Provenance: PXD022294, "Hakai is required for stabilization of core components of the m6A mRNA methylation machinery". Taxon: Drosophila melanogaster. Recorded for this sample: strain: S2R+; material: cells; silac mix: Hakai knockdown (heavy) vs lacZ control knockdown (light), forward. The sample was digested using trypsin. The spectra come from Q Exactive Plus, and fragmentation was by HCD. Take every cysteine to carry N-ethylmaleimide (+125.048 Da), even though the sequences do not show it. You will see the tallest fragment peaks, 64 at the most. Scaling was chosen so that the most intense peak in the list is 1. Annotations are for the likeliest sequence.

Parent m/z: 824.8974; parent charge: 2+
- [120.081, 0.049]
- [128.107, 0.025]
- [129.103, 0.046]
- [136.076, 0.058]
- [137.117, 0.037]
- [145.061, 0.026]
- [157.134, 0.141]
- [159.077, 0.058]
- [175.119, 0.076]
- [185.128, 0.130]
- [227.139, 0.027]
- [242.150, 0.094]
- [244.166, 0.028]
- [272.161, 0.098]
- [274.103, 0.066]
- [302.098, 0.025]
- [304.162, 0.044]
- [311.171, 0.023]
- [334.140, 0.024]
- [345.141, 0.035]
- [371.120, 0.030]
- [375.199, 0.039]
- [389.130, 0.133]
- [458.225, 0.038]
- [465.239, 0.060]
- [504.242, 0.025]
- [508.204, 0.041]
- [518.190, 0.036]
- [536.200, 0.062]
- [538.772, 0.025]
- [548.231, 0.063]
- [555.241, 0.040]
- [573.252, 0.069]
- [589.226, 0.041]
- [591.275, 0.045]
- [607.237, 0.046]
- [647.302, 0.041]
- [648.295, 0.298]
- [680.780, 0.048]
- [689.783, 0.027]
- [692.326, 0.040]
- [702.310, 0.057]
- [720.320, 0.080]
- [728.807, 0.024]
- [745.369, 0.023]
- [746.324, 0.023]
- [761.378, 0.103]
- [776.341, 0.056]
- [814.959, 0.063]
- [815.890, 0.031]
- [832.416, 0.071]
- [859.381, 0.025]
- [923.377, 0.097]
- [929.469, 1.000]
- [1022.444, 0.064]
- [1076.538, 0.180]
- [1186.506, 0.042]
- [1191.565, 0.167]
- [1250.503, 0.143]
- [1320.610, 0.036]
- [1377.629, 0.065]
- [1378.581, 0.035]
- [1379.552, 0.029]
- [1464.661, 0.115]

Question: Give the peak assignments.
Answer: y1 175.119 | y2 304.162 | y3 375.199 | y4 504.242 | y5 591.275 | y6 648.295 | y7 761.378 | y8 832.416 | y9 929.469 | y9++ 465.239 | y10 1076.538 | y10++ 538.772 | y11 1191.565 | y12 1320.610 | y13 1377.629 | y14 1464.661 | b2 185.128 | b3 272.161 | b5 458.225 | b6 573.252 | b7 720.320 | b4-H2O 311.171 | b6-H2O 555.241 | b7-H2O 702.310 | a2 157.134 | a3 244.166 | a7 692.326 | p-H2O++ 815.890 | int(SG) 145.061 | int(ALG) 242.150 | int(SGE) 274.103 | int(GED) 302.098 | int(GSEA) 345.141 | int(SGED) 389.130 | F immonium 120.081

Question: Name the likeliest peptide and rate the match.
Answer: ALSGEDFPALGSEAER
Probability: 99%
Probably mixed in: SALQCVM(ox)EVDEER, 2+, precursor 825.37. Ions: b2 159.077 | y4 548.231 | y5 647.302 | y6 776.341 | y7 923.377 | y8 1022.444 | y9 1250.503